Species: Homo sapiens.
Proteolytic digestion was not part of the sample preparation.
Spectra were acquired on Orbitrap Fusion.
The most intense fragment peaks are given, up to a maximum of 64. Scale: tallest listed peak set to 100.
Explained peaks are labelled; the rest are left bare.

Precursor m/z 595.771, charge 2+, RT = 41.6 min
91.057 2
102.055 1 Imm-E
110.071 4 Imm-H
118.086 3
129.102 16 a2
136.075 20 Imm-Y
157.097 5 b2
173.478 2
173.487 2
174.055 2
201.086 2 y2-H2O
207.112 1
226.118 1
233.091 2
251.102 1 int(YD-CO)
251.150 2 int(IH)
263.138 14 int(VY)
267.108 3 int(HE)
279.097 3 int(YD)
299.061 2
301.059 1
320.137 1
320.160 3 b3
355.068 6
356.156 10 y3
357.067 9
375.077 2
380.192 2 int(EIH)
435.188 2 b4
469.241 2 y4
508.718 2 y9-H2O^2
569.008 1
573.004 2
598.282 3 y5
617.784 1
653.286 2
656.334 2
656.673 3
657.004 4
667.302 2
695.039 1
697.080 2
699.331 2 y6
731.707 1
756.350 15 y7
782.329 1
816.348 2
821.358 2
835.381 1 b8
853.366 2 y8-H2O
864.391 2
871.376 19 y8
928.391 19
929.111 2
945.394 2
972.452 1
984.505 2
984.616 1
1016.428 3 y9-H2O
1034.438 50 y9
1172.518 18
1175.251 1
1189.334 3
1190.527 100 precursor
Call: GVYDGTEIHEA, 99%
Modifications: none
Chemical formula: C51H75N13O20
Monoisotopic mass: 1189.5251 Da
Explained intensity: 72%
Bond coverage: 7 of 10
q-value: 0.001
Protein's organism: Homo sapiens
Observed mass: 1189.527 Da
Order not fixed by the main ion series: G1-V2, H9-A11